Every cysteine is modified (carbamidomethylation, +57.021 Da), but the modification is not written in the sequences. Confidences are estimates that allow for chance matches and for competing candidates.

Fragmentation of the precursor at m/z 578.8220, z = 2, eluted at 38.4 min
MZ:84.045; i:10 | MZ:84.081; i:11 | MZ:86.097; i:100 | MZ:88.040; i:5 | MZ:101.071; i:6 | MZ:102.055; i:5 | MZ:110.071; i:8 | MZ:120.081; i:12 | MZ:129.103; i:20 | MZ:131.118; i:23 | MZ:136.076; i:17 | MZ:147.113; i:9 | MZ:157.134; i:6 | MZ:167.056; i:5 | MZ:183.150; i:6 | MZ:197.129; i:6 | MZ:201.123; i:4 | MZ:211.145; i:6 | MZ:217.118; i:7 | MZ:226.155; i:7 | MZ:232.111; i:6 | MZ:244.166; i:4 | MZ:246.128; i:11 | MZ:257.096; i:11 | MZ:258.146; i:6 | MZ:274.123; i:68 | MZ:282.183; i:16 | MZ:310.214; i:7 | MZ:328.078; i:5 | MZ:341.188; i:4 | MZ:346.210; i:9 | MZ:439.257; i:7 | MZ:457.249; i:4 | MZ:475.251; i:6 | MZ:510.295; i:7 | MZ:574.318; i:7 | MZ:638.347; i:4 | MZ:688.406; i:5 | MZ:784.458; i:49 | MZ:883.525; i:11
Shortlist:
- LCVPLVEAQK, probability 99%
Modified residues: only the fixed ones; Formula: C51H89N13O15S; Cleavages seen: 6 of 9; Measured neutral mass: 1155.629 Da; Residues whose order the peaks leave open: L1-C2, P4-L5, A8-Q9
Fragment assignments:
* 86.097 = L/I immonium
* 274.123 = b2
* 784.458 = y7
* 129.103 = y1-H2O
* 883.525 = y8
* 246.128 = a2
* 84.081 = K-NH3 immonium
* 84.045 = E-H2O immonium
* 346.210 = y3
* 147.113 = y1
* 310.214 = internal-VPL
* 439.257 = internal-PLVE
* 574.318 = y5
* 510.295 = internal-PLVEA
* 101.071 = Q immonium
* 197.129 = internal-VP
* 258.146 = y2-NH3
* 211.145 = internal-PL
* 183.150 = internal-PL-CO
* 475.251 = y4
* 102.055 = E immonium
* 638.347 = internal-PLVEAQ

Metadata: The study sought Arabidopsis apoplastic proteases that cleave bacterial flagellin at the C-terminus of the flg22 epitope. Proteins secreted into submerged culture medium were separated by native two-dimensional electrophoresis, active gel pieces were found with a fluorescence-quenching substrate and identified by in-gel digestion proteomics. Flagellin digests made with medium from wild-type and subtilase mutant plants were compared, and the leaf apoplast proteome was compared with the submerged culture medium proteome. Experimental condition: organism: Arabidopsis thaliana; strain: Columbia; material: submerged culture medium; genotype: wild type; medium: B5 liquid medium with 1% sucrose; extract: Lys-C/trypsin digest. Protein digestion was performed with trypsin. The mass spectrometer used was Q Exactive, with HCD as the fragmentation method.